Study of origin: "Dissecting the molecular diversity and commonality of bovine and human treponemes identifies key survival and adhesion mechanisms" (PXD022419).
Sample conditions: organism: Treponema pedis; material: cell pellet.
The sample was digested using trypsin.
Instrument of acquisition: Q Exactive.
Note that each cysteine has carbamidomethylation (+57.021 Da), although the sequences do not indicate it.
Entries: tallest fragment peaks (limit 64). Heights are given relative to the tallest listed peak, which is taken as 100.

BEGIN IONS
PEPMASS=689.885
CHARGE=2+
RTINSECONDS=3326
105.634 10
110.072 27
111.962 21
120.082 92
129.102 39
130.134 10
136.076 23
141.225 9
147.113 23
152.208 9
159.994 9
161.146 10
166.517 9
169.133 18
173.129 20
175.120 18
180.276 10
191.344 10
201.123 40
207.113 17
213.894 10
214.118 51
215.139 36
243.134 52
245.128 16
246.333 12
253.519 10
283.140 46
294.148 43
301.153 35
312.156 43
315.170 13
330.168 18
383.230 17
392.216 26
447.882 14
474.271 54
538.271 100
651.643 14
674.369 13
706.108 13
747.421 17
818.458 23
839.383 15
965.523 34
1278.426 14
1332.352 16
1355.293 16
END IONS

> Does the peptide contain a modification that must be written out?
No.

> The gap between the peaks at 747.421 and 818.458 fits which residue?
Observed 71.037, residue mass 71.037, matched to alanine (A).

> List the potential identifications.
VNSLFAIELSTGK
Confidence in the match: firm

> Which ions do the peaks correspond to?
147.113 = y1 | 392.216 = y4 | 747.421 = y7 | 818.458 = y8 | 965.523 = y9 | 214.118 = b2 | 301.153 = b3 | 129.102 = y1-18 | 474.271 = y9-18^2+ | 283.140 = b3-18 | 312.156 = int(ELS-18) | 330.168 = int(ELS) | 120.082 = imm. F

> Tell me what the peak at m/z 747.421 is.
Ion: y7. m/z: 747.421. Corresponds to the last 7 residues (IELSTGK), charge 1+.

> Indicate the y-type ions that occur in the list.
y1, y4, y7, y8 and y9.

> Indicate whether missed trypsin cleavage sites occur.
No, none.